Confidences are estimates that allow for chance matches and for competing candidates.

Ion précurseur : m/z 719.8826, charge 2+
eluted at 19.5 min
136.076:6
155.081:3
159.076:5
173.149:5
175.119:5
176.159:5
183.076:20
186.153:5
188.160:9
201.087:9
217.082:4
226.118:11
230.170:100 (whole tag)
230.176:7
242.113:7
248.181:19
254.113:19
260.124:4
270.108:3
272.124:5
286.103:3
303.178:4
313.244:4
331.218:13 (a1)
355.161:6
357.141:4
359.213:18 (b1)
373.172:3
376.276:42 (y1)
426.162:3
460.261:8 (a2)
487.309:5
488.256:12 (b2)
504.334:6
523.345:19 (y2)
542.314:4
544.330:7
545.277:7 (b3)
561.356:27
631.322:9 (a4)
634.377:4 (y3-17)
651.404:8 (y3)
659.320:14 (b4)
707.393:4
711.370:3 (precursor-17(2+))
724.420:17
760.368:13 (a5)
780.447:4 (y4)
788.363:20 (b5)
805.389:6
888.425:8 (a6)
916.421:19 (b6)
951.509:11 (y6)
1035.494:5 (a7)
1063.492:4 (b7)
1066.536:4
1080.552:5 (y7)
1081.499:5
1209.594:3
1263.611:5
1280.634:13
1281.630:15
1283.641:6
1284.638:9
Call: [+229.1629]-EEGNEQFK[+229.1629]
Assignment confidence: very high, 99%
Other candidates: n/a
Mods: a TMT 6/10/11-plex tag on the N-terminus and a TMT 6/10/11-plex tag on K8; Formula: C57[13C]8H101N13[15N]2O21; Monoisotopic mass: 1437.7506 Da; Error: +0.1 ppm; Intensity explained: 52%; Backbone bonds with an ion: 7 of 7; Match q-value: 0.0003; Protein: Tetratricopeptide repeat domain 1 (Ttc1, A0ABK0LFF9); Residues: 121-128; Organism: Rattus norvegicus; Measured neutral mass: 1437.751 Da

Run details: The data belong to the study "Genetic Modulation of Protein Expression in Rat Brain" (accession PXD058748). The sample was prepared from Rattus norvegicus. Experimental condition: material: whole brain. Digested with trypsin. The peptide ions were fragmented by HCD; the mass spectrometer was Orbitrap Fusion.